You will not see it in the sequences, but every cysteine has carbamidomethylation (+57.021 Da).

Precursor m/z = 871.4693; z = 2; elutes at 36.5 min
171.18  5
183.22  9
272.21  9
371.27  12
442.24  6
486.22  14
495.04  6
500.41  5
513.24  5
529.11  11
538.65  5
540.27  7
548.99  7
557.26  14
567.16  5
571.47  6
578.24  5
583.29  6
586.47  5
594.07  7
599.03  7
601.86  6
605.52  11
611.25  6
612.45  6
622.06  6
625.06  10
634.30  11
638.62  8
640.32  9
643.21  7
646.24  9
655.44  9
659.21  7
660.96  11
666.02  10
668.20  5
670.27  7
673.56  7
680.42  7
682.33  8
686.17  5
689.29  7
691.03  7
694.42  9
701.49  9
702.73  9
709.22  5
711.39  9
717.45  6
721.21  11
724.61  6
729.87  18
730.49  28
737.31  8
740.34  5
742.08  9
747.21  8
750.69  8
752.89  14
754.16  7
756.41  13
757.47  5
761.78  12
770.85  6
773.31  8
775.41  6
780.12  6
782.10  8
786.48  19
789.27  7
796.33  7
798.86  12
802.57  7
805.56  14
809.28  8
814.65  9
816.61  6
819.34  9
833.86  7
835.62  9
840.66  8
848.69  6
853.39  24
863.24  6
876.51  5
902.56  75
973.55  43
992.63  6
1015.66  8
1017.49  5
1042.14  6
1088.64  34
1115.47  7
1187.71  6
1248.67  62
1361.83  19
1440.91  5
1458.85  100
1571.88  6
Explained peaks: y2+ = 272.21, y3+ = 371.27, y4+ = 442.24, y5+ = 605.52, y7+ = 805.56, y8+ = 902.56, y9+ = 973.55, y10+ = 1088.64, y11+ = 1248.67, y11++ = 625.06, y12+ = 1361.83, y13+ = 1458.85, y13++ = 729.87, y14+ = 1571.88, y14++ = 786.48, b2+ = 171.18, y6-NH3+ = 701.49
Call: AVIPLCDAPSIYAVPR (prob. 0.99)
Mods: only the fixed ones; Calculated monoisotopic mass: 1740.9233 Da; Mass error: +0.4 ppm; Bond coverage: 12 of 15; Measured neutral mass: 1740.924 Da; Order not shown by the fragments: A1-V2, S10-I11, P15-R16

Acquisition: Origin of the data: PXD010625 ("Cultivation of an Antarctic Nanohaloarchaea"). Conditions of this sample: run type: fraction series; organism: Candidatus Nanohaloarchaeum antarcticus with Halorubrum lacusprofundi (enrichment co-culture); material: cells (whole cell protein extract); extract: SDS-PAGE gel slice, in-gel trypsin digest; fraction: gel slice 175-315 kDa. The proteins underwent trypsin digestion. Analysis was carried out on Orbitrap Fusion Lumos. Expect fragment mass errors of up to 0.5 m/z.